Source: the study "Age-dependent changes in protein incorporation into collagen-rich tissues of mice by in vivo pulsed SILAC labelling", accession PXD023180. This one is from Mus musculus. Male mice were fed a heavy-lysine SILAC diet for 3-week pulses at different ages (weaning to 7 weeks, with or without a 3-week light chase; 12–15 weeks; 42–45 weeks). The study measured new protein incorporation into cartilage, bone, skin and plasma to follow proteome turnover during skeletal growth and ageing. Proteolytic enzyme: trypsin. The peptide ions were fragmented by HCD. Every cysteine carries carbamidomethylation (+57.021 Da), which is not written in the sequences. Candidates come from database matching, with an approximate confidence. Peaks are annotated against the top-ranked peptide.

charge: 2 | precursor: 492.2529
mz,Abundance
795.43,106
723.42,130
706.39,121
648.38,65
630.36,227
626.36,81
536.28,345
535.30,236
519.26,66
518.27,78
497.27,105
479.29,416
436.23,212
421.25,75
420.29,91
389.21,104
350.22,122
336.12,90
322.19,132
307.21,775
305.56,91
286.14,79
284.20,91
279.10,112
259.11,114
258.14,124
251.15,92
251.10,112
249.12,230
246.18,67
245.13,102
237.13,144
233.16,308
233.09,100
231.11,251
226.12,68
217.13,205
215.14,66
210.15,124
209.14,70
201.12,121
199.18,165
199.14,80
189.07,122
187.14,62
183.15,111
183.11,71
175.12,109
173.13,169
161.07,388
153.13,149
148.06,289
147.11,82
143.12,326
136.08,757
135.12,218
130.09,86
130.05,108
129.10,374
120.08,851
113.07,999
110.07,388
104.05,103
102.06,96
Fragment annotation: 148.06 = y1 +E | 497.27 = y4 +HVL | 795.43 = y7 +NAL | 189.07 = b2 +GM | 130.05 = y1-H2O | 389.21 = y7-H2O++ | 161.07 = a2 | 102.06 = Imm-E | 104.05 = Imm-M | 110.07 = Imm-H
Potential peptides:
1) GMNALHVLE (very low, 30%)
Observed mass: 982.491 Da